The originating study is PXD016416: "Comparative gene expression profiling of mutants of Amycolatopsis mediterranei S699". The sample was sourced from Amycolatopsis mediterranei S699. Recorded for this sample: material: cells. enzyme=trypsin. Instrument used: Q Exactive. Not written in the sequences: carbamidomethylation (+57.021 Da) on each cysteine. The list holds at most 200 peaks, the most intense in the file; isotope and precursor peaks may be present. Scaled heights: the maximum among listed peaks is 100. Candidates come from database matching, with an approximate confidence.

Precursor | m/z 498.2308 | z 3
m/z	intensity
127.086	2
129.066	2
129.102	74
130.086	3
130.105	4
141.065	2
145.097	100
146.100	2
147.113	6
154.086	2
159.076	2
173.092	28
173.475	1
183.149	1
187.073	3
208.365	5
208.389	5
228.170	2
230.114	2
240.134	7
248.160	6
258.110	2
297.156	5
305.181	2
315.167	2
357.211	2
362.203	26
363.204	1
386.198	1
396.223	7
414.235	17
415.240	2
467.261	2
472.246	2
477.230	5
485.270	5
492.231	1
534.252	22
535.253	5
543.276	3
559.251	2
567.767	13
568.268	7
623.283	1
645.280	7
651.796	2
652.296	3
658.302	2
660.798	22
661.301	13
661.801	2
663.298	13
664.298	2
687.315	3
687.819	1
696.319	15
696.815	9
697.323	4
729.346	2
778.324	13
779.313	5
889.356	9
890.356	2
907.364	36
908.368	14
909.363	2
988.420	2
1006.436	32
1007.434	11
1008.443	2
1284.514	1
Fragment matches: internal AG (129.07); y1-18 (129.10); y1-17 (130.09); y1-18 M+1 (130.11); internal GT-18 (141.07); a2 (145.10); a2 M+1 (146.10); y1 (147.11); internal GT (159.08); b2 (173.09); internal GE (187.07); internal KV (228.17); b3 (230.11); y2 (248.16); internal AGE (258.11); internal GEK-18 (297.16); y3 (305.18); internal GEK (315.17); internal EKV (357.21); y4 (362.20); y4 M+1 (363.20); internal GEKV (414.24); internal GEKV M+1 (415.24); y5 (477.23); p-18^3+ (492.23); y6 (534.25); y6 M+1 (535.25); y11-17^2+ (559.25); y11^2+ (567.77); y11^2+ M+1 (568.27); y12-18^2+ (623.28); y7-18 (645.28); y13-18^2+ (651.80); y13-18^2+ M+1 (652.30); y13^2+ (660.80); y13^2+ M+1 (661.30); y13^2+ M+2 (661.80); y7 (663.30); y7 M+1 (664.30); y14-18^2+ (687.32); y14-18^2+ M+1 (687.82); y14^2+ (696.32); y14^2+ M+1 (696.82); y14^2+ M+2 (697.32); y8 (778.32); y9-18 (889.36); y9-18 M+1 (890.36); y9 (907.36); y9 M+1 (908.37); y10-18 (988.42); y10 (1006.44); y10 M+1 (1007.43); y10 M+2 (1008.44)
First choice: TAGEKVEDEGDGGTK - 0.99
Mods: none; Theoretical neutral mass: 1491.6689 Da; Error: +1.1 ppm; Matched intensity: 91%; Protein's organism: Amycolatopsis mediterranei; Precursor neutral mass: 1491.671 Da; Order taken from the database: none